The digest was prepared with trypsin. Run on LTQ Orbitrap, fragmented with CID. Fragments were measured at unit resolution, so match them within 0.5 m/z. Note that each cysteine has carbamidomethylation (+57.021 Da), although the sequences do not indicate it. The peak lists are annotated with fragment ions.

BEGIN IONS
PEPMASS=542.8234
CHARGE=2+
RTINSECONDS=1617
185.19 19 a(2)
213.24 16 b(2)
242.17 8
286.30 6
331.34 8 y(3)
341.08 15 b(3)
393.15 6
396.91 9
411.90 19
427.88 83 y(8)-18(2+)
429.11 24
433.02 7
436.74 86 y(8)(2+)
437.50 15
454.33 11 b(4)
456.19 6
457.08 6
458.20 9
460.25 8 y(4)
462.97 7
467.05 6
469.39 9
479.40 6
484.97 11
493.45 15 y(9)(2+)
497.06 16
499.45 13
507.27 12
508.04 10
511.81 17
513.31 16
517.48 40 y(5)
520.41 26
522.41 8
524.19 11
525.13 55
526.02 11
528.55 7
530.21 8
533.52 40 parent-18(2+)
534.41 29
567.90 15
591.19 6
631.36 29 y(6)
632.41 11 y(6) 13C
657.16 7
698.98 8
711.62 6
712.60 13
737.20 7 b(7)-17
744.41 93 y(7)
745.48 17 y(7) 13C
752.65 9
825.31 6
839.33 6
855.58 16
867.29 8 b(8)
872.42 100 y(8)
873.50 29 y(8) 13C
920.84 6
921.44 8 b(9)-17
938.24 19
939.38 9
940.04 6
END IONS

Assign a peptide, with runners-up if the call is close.
VLQLNGELAK (very strong)

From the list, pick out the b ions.
b2, b3, b4 and b8.

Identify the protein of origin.
N-acetyltransferase B complex (NatB) non catalytic subunit (Tb06.28P18.1160, Q585L6), residues 224 to 233.

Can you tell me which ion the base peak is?
The peak at m/z 872.42 is y(8): the last 8 residues (QLNGELAK), charge 1+.